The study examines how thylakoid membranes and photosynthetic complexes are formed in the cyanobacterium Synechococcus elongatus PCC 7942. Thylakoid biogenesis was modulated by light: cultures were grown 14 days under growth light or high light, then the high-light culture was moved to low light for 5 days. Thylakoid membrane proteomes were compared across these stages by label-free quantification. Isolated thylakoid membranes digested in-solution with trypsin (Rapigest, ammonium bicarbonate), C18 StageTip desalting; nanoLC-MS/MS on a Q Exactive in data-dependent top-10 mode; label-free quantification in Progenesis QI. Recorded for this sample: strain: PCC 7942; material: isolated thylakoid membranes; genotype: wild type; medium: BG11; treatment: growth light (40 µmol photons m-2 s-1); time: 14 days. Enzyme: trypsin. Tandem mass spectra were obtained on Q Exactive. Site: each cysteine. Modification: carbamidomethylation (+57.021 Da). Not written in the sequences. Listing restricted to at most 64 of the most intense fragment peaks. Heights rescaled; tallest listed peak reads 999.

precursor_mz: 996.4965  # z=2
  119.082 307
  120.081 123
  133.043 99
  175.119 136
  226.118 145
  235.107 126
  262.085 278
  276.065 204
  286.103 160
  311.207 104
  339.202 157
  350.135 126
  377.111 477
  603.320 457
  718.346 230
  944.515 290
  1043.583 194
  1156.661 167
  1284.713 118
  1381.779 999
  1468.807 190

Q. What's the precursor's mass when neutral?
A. 1990.978 Da, from (m/z − 1.00728) × 2.

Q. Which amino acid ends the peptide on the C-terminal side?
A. R = arginine.

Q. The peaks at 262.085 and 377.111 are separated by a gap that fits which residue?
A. The separation is 115.026, consistent with aspartate (D) at residue mass 115.027.

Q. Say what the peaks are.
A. 120.081 is immonium F, 133.043 is immonium C(cam), 175.119 is y1, 226.118 is internal-PGA, 235.107 is internal-FS, 262.085 is b2, 276.065 is internal-CD, 339.202 is internal-PGAL, 350.135 is internal-DFS, 377.111 is b3, 603.320 is y5, 718.346 is y6, 944.515 is y8, 1043.583 is y9, 1156.661 is y10, 1381.779 is y13, 1468.807 is y14

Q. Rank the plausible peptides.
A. TCDFSPGALVLLDLNNSR (confidence 99%)

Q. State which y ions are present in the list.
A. y1, y5, y6, y8, y9, y10, y13 and y14.

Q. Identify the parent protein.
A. Uncharacterized protein (Synpcc7942_1139, Q31P50), residues 47 to 64; it is shared, with other genes numbering 1.